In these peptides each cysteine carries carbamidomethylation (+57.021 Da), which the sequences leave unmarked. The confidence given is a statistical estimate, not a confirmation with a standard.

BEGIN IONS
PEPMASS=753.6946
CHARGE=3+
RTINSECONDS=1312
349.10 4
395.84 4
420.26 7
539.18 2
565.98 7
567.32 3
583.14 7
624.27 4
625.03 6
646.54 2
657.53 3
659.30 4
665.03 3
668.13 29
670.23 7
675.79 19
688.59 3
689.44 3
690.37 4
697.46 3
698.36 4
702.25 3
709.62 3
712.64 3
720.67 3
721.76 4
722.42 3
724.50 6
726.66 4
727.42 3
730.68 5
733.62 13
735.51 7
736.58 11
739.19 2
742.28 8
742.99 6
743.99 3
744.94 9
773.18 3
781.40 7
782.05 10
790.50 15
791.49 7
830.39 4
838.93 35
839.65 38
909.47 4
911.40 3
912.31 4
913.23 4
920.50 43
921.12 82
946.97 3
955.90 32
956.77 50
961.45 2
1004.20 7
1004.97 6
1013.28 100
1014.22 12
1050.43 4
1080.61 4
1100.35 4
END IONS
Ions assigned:
- 349.10: b3
- 420.26: b4
- 567.32: y10++
- 668.13: y12++
- 675.79: y18+++
- 698.36: b6
- 735.51: b13++
- 781.40: y14++
- 790.50: y7
- 791.49: y7 isotope
- 838.93: y15++
- 920.50: y16++
- 955.90: y17++
- 1013.28: y18++
Top candidate: AYNAYDNLSNNTKPTYNPAK
Match probability: 0.99
Modifications: none; Monoisotopic mass: 2258.0604 Da; Matched intensity: 44%; Cleavages seen: 8 of 19; Protein: Clostridial hydrophobic W (FXB42_00070, A0A5D0WVC5); Location: 568-587; Taxon: Acetobacterium wieringae; Observed mass: 2258.062 Da

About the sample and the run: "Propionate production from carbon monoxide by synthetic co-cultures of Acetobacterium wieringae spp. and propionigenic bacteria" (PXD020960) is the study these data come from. Organisms in this study: Acetobacterium wieringae and Anaerotignum neopropionicum DSM 3847. Sample details: strain: Acetobacterium wieringae strain JM + Anaerotignum neopropionicum DSM 3847; material: cell pellet; treatment: carbon monoxide with 20 mM acetate; medium: basal medium with 1 mM formate, 0.1 g/L yeast extract, 20 mM acetate, CO/N2/CO2 (50:30:20) headspace; time: day 15; extract: SDS lysate, in-gel trypsin digest; fraction: gel slice 2. Peptides were generated by digestion with trypsin. Peptides were fragmented with CID and the spectra were recorded on LTQ Orbitrap. Fragment m/z values are accurate only to about 0.5.